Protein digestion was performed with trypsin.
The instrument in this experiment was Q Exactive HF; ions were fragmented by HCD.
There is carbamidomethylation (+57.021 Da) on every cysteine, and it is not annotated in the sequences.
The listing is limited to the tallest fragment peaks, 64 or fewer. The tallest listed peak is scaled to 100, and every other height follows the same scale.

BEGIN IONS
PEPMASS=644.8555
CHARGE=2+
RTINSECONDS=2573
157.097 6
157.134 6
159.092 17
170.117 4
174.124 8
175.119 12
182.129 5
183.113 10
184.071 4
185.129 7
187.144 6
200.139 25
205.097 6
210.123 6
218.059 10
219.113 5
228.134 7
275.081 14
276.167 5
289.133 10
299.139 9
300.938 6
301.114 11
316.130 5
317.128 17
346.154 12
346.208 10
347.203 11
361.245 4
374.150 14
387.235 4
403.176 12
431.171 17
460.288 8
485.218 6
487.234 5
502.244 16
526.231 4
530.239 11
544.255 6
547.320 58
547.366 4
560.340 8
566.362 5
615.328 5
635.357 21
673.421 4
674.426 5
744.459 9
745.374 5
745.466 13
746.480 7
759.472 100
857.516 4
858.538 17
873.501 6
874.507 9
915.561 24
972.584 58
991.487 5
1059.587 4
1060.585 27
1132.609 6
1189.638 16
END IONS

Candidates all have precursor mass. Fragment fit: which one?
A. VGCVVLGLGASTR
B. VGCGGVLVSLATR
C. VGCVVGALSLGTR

B. Totals of matched b and y ions: 8 for A, 16 for B and 8 for C.

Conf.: secure, 99%
Assigned peaks: y1 (175.119), y2 (276.167), y3 (347.203), y4 (460.288), y5 (547.320), y7 (759.472), y8 (858.538), y9 (915.561), y10 (972.584), y11 (1132.609), y12 (1189.638), b2 (157.097), b3 (317.128), b4 (374.150), b5 (431.171), b6 (530.239), a3 (289.133), a4 (346.154), a5 (403.176), a6 (502.244), internal-LA-CO (157.134), internal-LA (185.129), internal-GC (218.059), internal-GCG (275.081)